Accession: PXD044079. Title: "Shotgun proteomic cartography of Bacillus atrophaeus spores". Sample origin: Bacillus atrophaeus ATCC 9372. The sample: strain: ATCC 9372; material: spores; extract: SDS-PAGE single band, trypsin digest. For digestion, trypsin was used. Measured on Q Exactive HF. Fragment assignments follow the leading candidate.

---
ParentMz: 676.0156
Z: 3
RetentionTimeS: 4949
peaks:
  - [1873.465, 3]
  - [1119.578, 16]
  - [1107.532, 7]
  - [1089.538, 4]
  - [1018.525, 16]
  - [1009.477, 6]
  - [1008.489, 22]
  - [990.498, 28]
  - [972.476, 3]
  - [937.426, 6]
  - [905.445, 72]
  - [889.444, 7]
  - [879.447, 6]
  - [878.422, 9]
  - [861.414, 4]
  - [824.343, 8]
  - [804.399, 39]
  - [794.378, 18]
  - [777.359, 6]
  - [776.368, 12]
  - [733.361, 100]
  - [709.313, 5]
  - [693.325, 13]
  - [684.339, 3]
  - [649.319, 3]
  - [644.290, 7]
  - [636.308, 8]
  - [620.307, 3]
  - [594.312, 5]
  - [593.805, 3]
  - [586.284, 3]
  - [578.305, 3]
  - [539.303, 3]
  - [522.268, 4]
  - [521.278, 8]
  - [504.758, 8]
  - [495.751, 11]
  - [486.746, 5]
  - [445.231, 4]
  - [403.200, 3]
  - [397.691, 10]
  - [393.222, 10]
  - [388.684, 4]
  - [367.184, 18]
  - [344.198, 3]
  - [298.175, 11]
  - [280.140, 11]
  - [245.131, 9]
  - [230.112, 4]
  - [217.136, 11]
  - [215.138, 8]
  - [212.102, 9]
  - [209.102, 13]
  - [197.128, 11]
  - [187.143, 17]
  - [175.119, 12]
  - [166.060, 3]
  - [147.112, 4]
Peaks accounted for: 175.119 = y1 +R | 522.268 = y4 +EFA | 636.308 = y5 +N | 733.361 = y6 +P | 367.184 = y6 2+ | 804.399 = y7 +A | 905.445 = y8 +T | 1018.525 = y9 +I | 1119.578 = y10 +T | 209.102 = b2 +AH | 280.140 = b3 +A | 393.222 = b4 +L | 521.278 = b5 +Q | 578.305 = b6 +G | 693.325 = b7 +D | 794.378 = b8 +T | 397.691 = b8 2+ | 504.758 = b10 2+ +LT | 776.368 = b8-H2O | 777.359 = b8-NH3 | 388.684 = b8-H2O 2+ | 889.444 = b9-H2O | 445.231 = b9-H2O 2+ | 990.498 = b10-H2O | 495.751 = b10-H2O 2+ | 187.143 = TL-CO internal | 197.128 = TL-H2O internal | 212.102 = PN internal | 215.138 = TL internal
Suggested sequence: AHALQGDTLTITAPNEFAR (0.99)
Theoretical neutral mass: 2025.0280 Da
Precursor mass error: -1.5 ppm
Share of listed intensity explained: 75%
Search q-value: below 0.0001
Protein: Chromosomal replication initiator protein DnaA (dnaA, A0ABM5M3N5)
Position in protein: 33-51
Organism: Bacillus atrophaeus
Measured neutral mass: 2025.025 Da
Another precursor seems to contribute: MLVAIDGSEMSAK (2+), giving 147.112 = y1 | 245.131 = b2 | 344.198 = b3 | 709.313 = y7 | 824.343 = y8 | 937.426 = y9 | 1107.532 = y11